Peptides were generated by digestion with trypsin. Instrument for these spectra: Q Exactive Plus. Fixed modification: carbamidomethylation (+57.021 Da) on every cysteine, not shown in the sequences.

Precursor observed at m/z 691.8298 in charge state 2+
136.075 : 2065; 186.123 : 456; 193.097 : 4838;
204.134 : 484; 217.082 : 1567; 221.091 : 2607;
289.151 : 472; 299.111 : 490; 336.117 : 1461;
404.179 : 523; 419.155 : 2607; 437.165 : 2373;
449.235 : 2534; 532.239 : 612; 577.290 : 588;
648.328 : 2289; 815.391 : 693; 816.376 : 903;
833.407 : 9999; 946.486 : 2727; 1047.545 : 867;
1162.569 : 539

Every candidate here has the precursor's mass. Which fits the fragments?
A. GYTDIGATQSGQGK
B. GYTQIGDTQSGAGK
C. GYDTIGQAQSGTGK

C, that is, GYDTIGQAQSGTGK. Counting the matched b and y ions gives 6 for A, 4 for B and 11 for C.

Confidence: 0.99
Peak assignments: 136.075 [imm. Y]; 186.123 [y2-H2O]; 193.097 [a2]; 204.134 [y2]; 217.082 [int DT]; 221.091 [b2]; 336.117 [b3]; 419.155 [b4-H2O]; 437.165 [b4]; 449.235 [y5]; 532.239 [b5-H2O]; 577.290 [y6]; 648.328 [y7]; 815.391 [y9-H2O]; 816.376 [y9-NH3]; 833.407 [y9]; 946.486 [y10]; 1047.545 [y11]; 1162.569 [y12]